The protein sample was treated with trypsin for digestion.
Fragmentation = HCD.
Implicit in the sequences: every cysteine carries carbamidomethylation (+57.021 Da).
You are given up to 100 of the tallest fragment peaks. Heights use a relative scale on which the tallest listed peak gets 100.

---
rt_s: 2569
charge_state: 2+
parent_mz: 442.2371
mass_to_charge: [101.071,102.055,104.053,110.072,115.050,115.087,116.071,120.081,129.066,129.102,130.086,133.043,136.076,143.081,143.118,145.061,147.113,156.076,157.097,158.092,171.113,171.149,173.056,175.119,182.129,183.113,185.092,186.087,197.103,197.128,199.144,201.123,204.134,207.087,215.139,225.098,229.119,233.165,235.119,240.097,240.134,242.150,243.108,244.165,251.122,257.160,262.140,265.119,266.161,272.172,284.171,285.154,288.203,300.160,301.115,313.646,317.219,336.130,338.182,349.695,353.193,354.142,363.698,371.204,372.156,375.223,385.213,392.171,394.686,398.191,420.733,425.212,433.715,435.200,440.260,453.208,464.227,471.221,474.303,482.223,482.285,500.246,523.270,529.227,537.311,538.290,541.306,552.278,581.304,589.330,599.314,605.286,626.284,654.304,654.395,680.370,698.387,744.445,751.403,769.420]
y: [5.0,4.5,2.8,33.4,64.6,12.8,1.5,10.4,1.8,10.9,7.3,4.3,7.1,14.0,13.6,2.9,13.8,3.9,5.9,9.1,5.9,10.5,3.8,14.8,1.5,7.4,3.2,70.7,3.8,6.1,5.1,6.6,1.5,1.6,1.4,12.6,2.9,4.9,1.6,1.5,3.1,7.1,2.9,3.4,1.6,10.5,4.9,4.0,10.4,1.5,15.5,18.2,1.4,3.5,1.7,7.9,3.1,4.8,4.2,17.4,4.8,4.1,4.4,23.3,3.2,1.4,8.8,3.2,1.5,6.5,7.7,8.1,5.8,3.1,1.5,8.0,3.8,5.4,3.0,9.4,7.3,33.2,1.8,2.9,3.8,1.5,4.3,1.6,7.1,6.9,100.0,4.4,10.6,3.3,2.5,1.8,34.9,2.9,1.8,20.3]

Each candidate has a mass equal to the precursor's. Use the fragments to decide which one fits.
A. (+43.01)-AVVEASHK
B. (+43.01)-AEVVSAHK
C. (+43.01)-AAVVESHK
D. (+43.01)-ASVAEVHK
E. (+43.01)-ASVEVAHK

Choice C ((+43.01)-AAVVESHK). How many b and y ions match? 6 for A, 6 for B, 13 for C, 5 for D and 5 for E.

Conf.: 99%
What each peak is: {"147.113": "y1 +K", "284.171": "y2 +H", "371.204": "y3 +S", "500.246": "y4 +E", "599.314": "y5 +V", "300.160": "y5++", "698.387": "y6 +V", "349.695": "y6++", "769.420": "y7 +A", "385.213": "y7++", "115.050": "b1 +(+43.01)-A", "186.087": "b2 +A", "285.154": "b3 +V", "129.102": "y1-H2O", "130.086": "y1-NH3", "266.161": "y2-H2O", "353.193": "y3-H2O", "581.304": "y5-H2O", "680.370": "y6-H2O", "751.403": "y7-H2O", "158.092": "a2", "257.160": "a3", "143.118": "int. AV-CO", "171.113": "int. AV", "171.149": "int. VV-CO", "197.103": "int. SH-CO", "199.144": "int. VV", "201.123": "int. VE-CO", "207.087": "int. SH-H2O", "225.098": "int. SH", "229.119": "int. VE", "336.130": "int. ESH-H2O", "354.142": "int. ESH", "453.208": "int. VESH", "102.055": "imm. E", "110.072": "imm. H"}